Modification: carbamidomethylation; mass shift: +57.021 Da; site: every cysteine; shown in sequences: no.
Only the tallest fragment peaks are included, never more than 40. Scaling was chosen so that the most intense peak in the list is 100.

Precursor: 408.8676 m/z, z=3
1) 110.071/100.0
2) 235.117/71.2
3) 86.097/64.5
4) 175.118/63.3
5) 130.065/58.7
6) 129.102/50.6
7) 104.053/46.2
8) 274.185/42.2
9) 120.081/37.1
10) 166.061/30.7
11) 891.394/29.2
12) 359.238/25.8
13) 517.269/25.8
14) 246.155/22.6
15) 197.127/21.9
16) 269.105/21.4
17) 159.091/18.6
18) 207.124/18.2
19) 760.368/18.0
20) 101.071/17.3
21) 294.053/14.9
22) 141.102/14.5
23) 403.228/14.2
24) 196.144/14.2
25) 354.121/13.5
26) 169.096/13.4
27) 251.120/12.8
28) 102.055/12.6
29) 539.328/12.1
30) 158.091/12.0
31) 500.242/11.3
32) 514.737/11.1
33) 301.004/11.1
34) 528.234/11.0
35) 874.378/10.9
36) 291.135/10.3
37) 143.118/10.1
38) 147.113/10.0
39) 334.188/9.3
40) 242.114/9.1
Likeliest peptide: VPHMGWNEVR
Probability correct: 99%
Formula: C54H81N17O14S
Matched intensity: 41%
Bond coverage: 7 of 9
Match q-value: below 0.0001
Protein: Imidazole glycerol phosphate synthase subunit HisH (hisH, A0A0K2G8K5)
Organism: Nitrospira moscoviensis
Measured neutral mass: 1223.581 Da
Stretches of unproven order: V1-P2, G5-W6
Peak assignments: {"175.118": "y1", "274.185": "y2", "403.228": "y3", "517.269": "y4", "760.368": "y6", "514.737": "y8++", "197.127": "b2", "334.188": "b3", "158.091": "y1-NH3", "500.242": "y4-NH3", "874.378": "y7-NH3", "102.055": "immonium E", "104.053": "immonium M", "110.071": "immonium H", "159.091": "immonium W"}

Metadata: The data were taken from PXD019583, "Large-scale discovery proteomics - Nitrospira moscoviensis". Material from Nitrospira moscoviensis was analysed. Conditions of this sample: run type: fraction series; strain: M-1; genome: NZ_CP011801.1; material: cells; medium: NOB mineral salts medium with nitrite; setting: membrane bioreactor, steady state; extract: soluble protein fraction, high pH reversed-phase fractionated; fraction: high pH fraction 6. Enzymatic digestion was performed using trypsin. Data acquired on Q Exactive.